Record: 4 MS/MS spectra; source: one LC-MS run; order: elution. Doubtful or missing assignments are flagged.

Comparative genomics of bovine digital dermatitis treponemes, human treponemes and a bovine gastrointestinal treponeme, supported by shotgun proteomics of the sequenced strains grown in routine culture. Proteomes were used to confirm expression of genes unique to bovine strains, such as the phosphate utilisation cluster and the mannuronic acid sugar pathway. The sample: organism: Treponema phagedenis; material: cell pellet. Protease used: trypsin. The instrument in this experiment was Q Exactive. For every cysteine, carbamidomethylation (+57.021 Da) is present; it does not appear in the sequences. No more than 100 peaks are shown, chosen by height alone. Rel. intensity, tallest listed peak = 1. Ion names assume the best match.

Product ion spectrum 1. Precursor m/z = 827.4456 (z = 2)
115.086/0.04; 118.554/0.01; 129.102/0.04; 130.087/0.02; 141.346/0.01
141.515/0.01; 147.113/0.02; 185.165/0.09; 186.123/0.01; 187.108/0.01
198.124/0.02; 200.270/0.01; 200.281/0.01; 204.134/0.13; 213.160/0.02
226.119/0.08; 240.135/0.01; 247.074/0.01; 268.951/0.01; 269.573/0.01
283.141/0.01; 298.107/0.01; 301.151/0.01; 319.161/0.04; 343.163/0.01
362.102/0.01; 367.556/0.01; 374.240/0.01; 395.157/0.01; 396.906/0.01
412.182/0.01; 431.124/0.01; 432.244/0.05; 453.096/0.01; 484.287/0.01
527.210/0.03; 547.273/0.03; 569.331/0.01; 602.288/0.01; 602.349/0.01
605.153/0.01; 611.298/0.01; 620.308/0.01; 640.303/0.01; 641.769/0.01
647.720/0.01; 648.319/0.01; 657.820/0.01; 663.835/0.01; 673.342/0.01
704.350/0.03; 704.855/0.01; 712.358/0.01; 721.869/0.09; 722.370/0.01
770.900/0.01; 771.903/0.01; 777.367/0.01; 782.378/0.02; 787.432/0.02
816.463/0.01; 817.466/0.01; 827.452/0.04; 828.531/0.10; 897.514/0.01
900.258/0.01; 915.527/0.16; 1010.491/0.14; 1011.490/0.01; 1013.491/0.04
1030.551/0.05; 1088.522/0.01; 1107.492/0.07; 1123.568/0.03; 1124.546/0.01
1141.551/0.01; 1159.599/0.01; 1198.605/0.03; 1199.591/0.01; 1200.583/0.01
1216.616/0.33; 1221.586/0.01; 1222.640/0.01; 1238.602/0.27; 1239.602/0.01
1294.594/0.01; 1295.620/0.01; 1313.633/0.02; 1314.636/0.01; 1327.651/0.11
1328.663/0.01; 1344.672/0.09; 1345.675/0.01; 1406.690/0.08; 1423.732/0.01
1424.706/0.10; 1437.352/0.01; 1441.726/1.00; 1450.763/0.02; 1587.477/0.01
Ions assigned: 1441.73 y13, 1216.62 y11, 915.53 y8, 204.13 y2, 1327.65 y12-NH3, 1424.71 y13-NH3, 185.17 a2, 1344.67 y12, 226.12 internal-PQ, 1030.55 y9, 432.24 y4, 319.16 y3, 129.10 y1-H2O, 527.21 internal-PQGED, 547.27 y5, 1198.61 y11-H2O, 198.12 internal-PQ-CO, 147.11 y1, 1450.76 b13, 213.16 b2, 130.09 y1-NH3, 816.46 y7, 484.29 internal-DVRI, 663.84 y12-H2O^2+, 770.90 y14^2+, 1199.59 y11-NH3, 1423.73 y13-H2O, 186.12 y2-H2O, 712.36 y13-H2O^2+, 1159.60 y10, 897.51 y8-H2O, 283.14 internal-PQG, 1328.66 y12-NH3 iso1, 1222.64 b11, 412.18 internal-PQGE, 817.47 y7 iso1, 1345.68 y12 iso1, 187.11 y2-NH3, 301.15 y3-H2O
Peptide candidates:
1. IVPQGEDVRIDIDGK: very high
Share of listed intensity explained: 66%; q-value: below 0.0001

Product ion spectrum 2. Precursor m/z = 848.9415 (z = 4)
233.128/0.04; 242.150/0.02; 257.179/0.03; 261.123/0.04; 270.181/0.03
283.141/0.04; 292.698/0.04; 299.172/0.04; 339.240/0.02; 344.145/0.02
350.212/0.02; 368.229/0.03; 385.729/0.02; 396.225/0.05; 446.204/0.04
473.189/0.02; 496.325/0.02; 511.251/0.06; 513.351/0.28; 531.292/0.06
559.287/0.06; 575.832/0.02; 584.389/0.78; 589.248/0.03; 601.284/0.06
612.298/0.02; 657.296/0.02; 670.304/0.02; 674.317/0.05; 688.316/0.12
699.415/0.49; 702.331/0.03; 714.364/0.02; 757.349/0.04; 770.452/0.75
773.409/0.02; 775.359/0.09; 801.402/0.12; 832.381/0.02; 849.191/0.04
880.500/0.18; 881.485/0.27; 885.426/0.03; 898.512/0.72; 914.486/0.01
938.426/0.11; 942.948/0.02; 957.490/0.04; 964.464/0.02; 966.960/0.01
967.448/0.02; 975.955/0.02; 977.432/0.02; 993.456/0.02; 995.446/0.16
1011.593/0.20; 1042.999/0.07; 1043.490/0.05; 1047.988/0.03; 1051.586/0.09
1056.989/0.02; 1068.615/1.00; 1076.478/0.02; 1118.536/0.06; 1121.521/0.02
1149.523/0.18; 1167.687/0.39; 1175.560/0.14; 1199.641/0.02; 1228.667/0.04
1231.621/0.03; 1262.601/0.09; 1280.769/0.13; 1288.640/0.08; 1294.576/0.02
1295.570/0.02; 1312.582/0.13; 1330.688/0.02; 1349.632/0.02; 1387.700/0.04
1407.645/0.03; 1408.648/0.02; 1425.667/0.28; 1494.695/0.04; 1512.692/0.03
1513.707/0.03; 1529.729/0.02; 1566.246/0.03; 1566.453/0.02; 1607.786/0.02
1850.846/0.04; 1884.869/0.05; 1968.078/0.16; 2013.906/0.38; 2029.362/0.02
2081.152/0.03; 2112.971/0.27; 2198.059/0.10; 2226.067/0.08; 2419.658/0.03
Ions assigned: 1068.62 y10, 584.39 y5, 770.45 y7, 898.51 y8, 699.42 y6, 1167.69 y11, 2013.91 b18, 1425.67 b13, 513.35 y4, 881.49 y8-NH3, 2112.97 b19, 1011.59 y9, 880.50 y8-H2O, 1149.52 b11, 1968.08 y18, 995.45 b9, 1312.58 b12, 1280.77 y12, 938.43 b8, 2198.06 a20, 775.36 b7, 1051.59 y10-NH3, 2226.07 b20, 531.29 a5, 559.29 b5, 674.32 b6, 1884.87 b17, 446.20 b4, 233.13 a2, 299.17 internal-QGI, 757.35 b7-H2O, 261.12 b2, 1494.70 b14-H2O, 292.70 y5^2+, 1047.99 b19-H2O^2+, 1513.71 b14 iso1, 1512.69 b14, 2081.15 y19, 257.18 y4^2+, 270.18 internal-IVG, 885.43 b16^2+, 1407.65 b13-H2O, 1408.65 b13-H2O iso1, 1056.99 b19^2+, 242.15 internal-LQ, 1294.58 b12-H2O, 977.43 b9-H2O, 496.33 y4-NH3, 385.73 y7^2+, 344.15 internal-DEV, 473.19 internal-EDEV, 1295.57 b12-H2O iso1, 1121.52 a11, 350.21 y6^2+, 967.45 a9, 575.83 y11-NH3^2+, 339.24 internal-PLK
Peptide candidates:
1. PYQGIDTYGPGYISKEDEVIVGLQADAPLKR: low
2. YPQGIDTYGPGYISKEDEVIVGLQADAPLKR: very low

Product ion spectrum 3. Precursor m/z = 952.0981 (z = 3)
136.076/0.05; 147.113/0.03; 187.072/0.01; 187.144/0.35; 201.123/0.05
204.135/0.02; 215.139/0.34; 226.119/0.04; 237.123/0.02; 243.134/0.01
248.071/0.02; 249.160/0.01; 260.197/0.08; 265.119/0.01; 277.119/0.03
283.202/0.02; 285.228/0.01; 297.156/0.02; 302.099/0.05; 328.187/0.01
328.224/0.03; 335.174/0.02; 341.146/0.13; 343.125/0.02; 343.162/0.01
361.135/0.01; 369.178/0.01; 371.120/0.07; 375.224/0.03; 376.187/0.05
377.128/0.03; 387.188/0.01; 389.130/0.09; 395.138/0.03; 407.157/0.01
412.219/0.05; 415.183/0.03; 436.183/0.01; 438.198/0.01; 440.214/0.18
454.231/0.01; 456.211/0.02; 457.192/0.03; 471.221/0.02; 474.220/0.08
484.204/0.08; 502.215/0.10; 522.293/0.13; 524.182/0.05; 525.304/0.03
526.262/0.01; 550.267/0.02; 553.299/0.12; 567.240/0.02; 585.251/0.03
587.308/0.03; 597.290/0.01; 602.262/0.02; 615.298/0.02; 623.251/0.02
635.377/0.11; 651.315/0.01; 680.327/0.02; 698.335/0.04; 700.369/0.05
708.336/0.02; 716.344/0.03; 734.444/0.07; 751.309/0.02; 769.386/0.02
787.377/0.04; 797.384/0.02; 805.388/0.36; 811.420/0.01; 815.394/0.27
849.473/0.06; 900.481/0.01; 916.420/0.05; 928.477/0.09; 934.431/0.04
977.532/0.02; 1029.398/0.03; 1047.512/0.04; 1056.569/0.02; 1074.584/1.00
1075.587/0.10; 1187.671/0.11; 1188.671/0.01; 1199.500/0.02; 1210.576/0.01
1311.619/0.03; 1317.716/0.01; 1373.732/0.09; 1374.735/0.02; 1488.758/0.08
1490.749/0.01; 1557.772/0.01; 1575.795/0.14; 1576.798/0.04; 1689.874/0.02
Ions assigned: 805.39 y8, 524.18 b4, 916.42 y9-H2O, 136.08 imm. Y, 1047.51 y10, 934.43 y9, 787.38 y8-H2O, 147.11 y1, 395.14 b3, 1029.40 b9, 1311.62 y12, 377.13 b3-H2O, 550.27 y5, 1199.50 b11, 623.25 b5, 751.31 b7, 335.17 y3, 708.34 y7, 204.14 y2, 248.07 b2, 651.32 y6, 1210.58 y11
Peptide candidates:
1. CSFEVGAYDLGMNVTYLEPGTSQMGK: very high
Share of listed intensity explained: 16%; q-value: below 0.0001

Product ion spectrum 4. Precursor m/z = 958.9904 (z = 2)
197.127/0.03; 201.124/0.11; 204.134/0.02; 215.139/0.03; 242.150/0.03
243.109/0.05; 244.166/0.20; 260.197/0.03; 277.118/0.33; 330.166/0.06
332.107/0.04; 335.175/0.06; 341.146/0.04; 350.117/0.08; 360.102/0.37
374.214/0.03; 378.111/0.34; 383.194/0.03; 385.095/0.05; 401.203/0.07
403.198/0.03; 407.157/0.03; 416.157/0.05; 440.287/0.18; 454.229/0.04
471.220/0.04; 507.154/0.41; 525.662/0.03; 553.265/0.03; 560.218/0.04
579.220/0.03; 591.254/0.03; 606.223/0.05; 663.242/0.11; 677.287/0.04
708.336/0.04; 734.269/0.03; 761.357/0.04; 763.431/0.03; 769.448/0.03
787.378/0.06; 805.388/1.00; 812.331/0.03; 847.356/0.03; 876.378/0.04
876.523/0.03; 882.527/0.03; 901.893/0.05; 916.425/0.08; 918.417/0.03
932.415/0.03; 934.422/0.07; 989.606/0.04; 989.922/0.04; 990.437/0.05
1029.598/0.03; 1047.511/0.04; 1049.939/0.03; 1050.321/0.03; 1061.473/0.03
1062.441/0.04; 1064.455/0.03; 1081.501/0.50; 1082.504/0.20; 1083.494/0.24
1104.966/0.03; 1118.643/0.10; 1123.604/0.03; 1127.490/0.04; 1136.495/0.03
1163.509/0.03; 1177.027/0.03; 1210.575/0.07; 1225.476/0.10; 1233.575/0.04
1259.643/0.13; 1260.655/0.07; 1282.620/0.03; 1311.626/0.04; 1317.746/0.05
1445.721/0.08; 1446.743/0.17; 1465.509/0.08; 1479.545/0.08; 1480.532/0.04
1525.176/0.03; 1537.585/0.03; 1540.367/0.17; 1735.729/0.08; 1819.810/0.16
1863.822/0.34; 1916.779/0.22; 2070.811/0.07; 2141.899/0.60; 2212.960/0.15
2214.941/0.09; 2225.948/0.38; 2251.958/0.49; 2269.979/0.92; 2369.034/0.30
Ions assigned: 244.17 y2, 440.29 y4, 1259.64 y11, 201.12 b2, 1445.72 y12, 401.20 b4, 1260.66 y11 iso1, 330.17 b3, 454.23 b5-H2O, 769.45 y7, 383.19 b4-H2O, 882.53 y8, 1029.60 y9
Peptide candidates:
1. SIEAAWDDFIDTIPVPK: high
Share of listed intensity explained: 9%; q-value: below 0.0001